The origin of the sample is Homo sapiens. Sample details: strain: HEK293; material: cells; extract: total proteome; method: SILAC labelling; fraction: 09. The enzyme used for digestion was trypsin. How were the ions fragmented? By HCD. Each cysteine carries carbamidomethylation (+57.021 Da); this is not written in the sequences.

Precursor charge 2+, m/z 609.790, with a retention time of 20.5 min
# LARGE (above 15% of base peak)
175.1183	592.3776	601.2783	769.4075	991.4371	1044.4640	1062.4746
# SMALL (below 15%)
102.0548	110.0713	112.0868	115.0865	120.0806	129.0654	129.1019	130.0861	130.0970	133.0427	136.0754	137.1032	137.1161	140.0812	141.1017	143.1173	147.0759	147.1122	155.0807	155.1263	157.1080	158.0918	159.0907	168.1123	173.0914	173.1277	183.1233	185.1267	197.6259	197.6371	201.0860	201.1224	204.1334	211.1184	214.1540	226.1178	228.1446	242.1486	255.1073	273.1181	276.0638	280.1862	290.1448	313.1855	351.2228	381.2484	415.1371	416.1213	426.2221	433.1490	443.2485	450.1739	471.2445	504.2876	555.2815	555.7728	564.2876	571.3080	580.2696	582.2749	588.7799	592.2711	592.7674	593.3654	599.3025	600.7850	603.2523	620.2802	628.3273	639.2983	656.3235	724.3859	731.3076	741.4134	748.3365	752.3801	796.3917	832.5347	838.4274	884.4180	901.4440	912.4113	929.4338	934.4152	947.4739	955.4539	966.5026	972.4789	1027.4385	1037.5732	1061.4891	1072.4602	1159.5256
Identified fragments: 112.0868 (imm. R-NH3) | 129.0654 (internal AG) | 133.0427 (imm. C(cam)) | 157.1080 (y1-H2O+) | 158.0918 (y1-NH3+) | 159.0907 (imm. W) | 175.1183 (y1+) | 211.1184 (b2-NH3+) | 228.1446 (b2+) | 273.1181 (y2-NH3+) | 276.0638 (internal CD) | 290.1448 (y2+) | 433.1490 (y3-NH3+) | 443.2485 (a4+) | 450.1739 (y3+) | 471.2445 (b4+) | 571.3080 (a5+) | 582.2749 (b5-NH3+) | 599.3025 (b5+) | 600.7850 (precursor-H2O++) | 601.2783 (precursor-NH3++) | 603.2523 (y5-NH3+) | 620.2802 (y5+) | 628.3273 (a6+) | 639.2983 (b6-NH3+) | 656.3235 (b6+) | 731.3076 (y6-NH3+) | 741.4134 (a7+) | 748.3365 (y6+) | 752.3801 (b7-NH3+) | 769.4075 (b7+) | 901.4440 (a8+) | 912.4113 (b8-NH3+) | 929.4338 (b8+) | 934.4152 (y7+) | 991.4371 (y8+) | 1027.4385 (b9-NH3+) | 1044.4640 (b9+) | 1062.4746 (y9+)
Suggested sequence: RAGWQGLCDR - 99%
Mods: only the fixed ones
Chemical formula: C50H79N19O15S
Monoisotopic mass: 1217.5724 Da
Explained intensity: 66%
Backbone bonds with an ion: 9 of 9
Neutral mass: 1217.565 Da